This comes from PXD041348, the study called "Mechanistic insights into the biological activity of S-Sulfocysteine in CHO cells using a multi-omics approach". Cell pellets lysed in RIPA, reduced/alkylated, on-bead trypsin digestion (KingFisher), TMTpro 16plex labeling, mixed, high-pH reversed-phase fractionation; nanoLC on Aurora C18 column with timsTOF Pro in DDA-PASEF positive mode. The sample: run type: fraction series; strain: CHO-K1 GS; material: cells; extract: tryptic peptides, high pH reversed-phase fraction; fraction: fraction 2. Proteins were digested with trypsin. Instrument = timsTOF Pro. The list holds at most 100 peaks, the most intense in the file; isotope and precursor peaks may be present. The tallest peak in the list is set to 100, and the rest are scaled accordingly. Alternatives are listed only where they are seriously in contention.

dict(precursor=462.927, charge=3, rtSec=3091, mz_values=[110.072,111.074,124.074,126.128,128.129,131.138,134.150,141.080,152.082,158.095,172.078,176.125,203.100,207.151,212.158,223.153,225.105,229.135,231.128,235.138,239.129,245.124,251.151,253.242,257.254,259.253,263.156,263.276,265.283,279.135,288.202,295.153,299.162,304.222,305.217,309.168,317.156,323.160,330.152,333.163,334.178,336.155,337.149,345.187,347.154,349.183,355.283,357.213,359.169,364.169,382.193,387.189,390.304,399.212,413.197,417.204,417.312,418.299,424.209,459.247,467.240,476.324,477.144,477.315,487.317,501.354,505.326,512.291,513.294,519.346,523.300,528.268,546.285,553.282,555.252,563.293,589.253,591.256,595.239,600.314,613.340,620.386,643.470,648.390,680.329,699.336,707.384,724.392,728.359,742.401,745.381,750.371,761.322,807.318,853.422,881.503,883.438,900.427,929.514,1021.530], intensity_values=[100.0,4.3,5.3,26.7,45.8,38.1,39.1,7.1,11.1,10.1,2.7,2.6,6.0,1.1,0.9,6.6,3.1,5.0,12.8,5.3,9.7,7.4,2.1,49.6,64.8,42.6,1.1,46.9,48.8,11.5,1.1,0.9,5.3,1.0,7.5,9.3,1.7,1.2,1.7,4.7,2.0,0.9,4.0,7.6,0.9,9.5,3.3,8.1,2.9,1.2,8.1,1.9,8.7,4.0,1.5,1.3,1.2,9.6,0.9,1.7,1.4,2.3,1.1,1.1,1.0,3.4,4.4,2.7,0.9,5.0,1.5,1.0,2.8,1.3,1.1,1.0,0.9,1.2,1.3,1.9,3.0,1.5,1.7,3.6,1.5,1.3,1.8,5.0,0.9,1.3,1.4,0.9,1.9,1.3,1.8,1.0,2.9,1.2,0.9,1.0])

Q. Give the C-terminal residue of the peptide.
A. Arginine [R].

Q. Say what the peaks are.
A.
288.202,y2 +LR
546.285,y4 +EE
309.168,y5++ +A
745.381,y6 +Q
418.299,b1 +(+304.21)-L
505.326,b2 +S
158.095,y1-NH3
528.268,y4-H2O
728.359,y6-NH3
487.317,b2-H2O
390.304,a1
110.072,Imm-H
126.128,tag reporter
128.129,tag reporter
131.138,tag reporter
134.150,tag reporter
111.074,Imm-H iso1

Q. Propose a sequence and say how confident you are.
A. (+304.21)-LSHQAEELR (0.98)